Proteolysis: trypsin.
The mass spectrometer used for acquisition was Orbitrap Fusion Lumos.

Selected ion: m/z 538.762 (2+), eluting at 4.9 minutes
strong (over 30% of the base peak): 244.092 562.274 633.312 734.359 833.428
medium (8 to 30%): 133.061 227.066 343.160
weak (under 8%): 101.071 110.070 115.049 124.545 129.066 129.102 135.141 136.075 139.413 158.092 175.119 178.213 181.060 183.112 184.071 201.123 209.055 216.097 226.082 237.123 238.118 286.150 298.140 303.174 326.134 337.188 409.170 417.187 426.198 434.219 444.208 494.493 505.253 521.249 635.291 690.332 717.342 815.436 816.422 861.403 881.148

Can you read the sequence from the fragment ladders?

The precursor m/z of 538.762 at charge 2+ translates to a neutral mass of 1075.509 Da.

y series read C-terminus first; origin at water plus a proton (19.018):
y1 175.119: +156.101 = R
y2 303.174: +128.055 = Q
y3 434.219: +131.045 = M
y4 505.253: +71.034 = A
y5 562.274: +57.021 = G
y6 633.312: +71.038 = A
y7 734.359: +101.047 = T
y8 833.428: +99.069 = V
Gap between the last y ion and the whole peptide (MH+): 243.09 = maybe D + Q, or E + N, or G + W; order not shown

b-ion ladder, read starting at the N-terminus, from a single proton (1.007):
b2 244.092: +243.085 = maybe D + Q, or E + N, or G + W; order not shown
b3 343.160: +99.068 = V
b4 444.208: +101.048 = T

These steps get as far as (243.085 Da)VTAGAMQR, leaving the gaps open.

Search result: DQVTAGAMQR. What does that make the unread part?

243.085: DQ, 243.086 by calculation
Whole peptide: calculated 1075.508 Da, measured 1075.509.

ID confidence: confident, 99%
Matched peaks:
- 175.119: y1+
- 303.174: y2+
- 434.219: y3+
- 505.253: y4+
- 562.274: y5+
- 633.312: y6+
- 734.359: y7+
- 833.428: y8+
- 244.092: b2+
- 343.160: b3+
- 444.208: b4+
- 158.092: y1-NH3+
- 286.150: y2-NH3+
- 417.187: y3-NH3+
- 226.082: b2-H2O+
- 227.066: b2-NH3+
- 326.134: b3-NH3+
- 426.198: b4-H2O+
- 216.097: a2+
- 129.066: int AG
- 183.112: int VT-H2O
- 201.123: int VT
- 101.071: imm(Q)